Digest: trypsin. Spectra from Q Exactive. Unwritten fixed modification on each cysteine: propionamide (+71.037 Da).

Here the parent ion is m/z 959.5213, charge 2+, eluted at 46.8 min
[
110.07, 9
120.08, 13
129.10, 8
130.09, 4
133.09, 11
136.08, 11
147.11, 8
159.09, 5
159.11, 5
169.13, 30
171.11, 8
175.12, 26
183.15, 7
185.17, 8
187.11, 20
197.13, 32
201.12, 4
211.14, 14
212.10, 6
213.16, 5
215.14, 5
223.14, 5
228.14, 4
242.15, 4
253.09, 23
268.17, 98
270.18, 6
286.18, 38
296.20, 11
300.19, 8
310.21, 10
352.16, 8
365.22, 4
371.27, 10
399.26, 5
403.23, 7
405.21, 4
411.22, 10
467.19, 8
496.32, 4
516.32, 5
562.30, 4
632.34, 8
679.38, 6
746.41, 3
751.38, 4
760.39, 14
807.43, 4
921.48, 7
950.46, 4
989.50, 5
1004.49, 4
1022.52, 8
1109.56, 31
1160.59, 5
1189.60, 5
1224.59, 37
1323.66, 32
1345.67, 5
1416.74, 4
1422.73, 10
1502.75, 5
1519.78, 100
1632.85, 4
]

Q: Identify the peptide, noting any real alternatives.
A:
* VSVLPVVDSTNQYLLDR | almost certain

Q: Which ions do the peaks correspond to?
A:
y13	1519.78
b3-H2O	268.17
b3	286.18
y10	1224.59
y11	1323.66
internal-PV	197.13
y9	1109.56
internal-PV-CO	169.13
y1	175.12
b2	187.11
y13²⁺	760.39
internal-LP	211.14
imm. Y	136.08
internal-PVV	296.20
internal-PVVD	411.22
a4	371.27
y12	1422.73
internal-VLP	310.21
internal-SVL	300.19
y8	1022.52
internal-VL-CO	185.17
y7	921.48
y3	403.23
internal-LP-CO	183.15
y5	679.38
b4	399.26
y13-NH3	1502.75
internal-VL	213.16
y4	516.32
a2	159.11
internal-QYL	405.21
y13-H2O²⁺	751.38
b5	496.32
y6	807.43

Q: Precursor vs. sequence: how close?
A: Referenced to the computed m/z of 959.5176, the error is +3.8 ppm.